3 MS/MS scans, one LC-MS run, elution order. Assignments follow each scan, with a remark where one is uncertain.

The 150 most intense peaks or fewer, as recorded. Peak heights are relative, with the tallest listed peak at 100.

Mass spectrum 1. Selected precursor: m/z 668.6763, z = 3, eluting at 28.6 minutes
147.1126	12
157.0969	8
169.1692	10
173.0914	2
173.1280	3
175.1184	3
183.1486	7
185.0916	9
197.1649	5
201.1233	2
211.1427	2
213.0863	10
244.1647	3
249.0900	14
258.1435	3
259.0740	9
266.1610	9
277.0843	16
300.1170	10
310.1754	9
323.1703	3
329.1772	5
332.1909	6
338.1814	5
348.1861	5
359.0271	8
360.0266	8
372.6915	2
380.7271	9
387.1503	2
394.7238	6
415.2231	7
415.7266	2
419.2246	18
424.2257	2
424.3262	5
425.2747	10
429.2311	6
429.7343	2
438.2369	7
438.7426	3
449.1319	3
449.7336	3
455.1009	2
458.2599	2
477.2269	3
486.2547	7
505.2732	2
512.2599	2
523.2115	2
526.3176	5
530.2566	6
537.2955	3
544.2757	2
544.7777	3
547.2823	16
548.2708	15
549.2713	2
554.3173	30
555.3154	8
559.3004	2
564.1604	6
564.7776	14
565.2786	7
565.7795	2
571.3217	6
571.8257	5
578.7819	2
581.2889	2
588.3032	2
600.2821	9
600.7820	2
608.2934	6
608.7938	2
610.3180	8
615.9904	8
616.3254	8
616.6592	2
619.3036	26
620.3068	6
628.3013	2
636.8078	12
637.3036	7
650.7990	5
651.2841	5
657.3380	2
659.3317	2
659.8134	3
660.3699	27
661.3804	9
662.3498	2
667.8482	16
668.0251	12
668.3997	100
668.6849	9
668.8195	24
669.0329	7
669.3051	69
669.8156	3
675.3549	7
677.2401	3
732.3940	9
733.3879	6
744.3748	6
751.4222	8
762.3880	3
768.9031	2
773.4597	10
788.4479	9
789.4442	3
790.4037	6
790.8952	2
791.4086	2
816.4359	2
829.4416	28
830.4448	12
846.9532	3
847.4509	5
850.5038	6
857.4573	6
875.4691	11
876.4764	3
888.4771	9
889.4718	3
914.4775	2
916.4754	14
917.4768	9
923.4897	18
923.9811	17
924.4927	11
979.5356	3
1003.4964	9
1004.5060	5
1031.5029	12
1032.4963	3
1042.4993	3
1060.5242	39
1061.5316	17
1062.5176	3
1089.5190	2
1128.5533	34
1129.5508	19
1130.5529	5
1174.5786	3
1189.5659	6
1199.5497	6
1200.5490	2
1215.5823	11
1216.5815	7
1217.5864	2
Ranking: not identified
Seems to contain ions of: M[+15.9949]EGDDIIQSGQK/2 at m/z 668.80, with 147.11 = y1+ | 277.08 = b2+ | 332.19 = y3+ | 419.22 = y4+ | 449.13 = b4+ | 547.28 = y5+ | 564.16 = b5+ | 660.37 = y6+ | 677.24 = b6+ | 888.48 = y8+ | 1060.52 = y10+ | 1189.57 = y11+

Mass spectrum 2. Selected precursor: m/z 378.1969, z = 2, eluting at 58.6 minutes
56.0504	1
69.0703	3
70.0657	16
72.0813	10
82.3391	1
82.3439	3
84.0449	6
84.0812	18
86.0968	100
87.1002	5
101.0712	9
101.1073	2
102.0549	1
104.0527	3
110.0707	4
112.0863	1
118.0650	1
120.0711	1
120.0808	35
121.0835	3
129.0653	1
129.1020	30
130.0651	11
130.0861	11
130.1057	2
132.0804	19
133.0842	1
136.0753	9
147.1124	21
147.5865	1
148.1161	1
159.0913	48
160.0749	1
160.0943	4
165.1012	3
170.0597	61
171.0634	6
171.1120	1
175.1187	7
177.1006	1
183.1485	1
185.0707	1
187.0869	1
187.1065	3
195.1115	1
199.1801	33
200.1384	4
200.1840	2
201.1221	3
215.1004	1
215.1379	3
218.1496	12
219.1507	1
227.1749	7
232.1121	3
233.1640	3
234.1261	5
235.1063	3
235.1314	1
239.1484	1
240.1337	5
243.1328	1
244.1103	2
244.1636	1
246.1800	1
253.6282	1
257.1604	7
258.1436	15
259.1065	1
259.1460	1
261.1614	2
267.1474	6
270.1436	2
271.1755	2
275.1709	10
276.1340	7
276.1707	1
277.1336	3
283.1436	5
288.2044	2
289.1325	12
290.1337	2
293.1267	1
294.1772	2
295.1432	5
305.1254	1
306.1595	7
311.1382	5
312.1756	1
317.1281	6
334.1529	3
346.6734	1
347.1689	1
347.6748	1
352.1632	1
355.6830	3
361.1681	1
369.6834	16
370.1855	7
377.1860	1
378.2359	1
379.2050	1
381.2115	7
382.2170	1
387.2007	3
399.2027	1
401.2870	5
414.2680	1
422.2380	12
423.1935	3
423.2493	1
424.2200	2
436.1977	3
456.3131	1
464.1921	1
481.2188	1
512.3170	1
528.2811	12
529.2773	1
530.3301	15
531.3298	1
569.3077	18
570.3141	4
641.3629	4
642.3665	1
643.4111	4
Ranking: not identified

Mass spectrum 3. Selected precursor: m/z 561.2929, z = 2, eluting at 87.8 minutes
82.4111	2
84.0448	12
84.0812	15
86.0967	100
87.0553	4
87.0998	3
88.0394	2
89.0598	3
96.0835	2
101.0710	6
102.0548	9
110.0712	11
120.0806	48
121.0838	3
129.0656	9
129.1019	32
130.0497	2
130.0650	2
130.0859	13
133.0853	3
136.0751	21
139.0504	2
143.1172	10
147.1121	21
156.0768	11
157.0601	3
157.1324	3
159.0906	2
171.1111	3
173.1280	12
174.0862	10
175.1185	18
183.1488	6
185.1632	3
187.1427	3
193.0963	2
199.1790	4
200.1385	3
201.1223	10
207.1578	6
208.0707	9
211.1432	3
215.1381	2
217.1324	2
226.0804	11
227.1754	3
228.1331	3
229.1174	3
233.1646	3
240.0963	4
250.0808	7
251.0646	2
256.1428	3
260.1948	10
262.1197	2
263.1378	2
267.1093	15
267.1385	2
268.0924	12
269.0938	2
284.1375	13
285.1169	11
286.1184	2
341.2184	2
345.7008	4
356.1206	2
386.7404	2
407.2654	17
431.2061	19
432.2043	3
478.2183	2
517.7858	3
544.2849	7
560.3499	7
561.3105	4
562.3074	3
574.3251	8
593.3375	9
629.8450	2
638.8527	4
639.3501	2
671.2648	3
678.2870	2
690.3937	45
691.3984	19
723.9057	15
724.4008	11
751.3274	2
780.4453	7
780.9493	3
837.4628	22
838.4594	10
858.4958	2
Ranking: unknown

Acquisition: This one is from Nasonia vitripennis. Proteolysis was carried out with trypsin. Recorded on Q Exactive HF.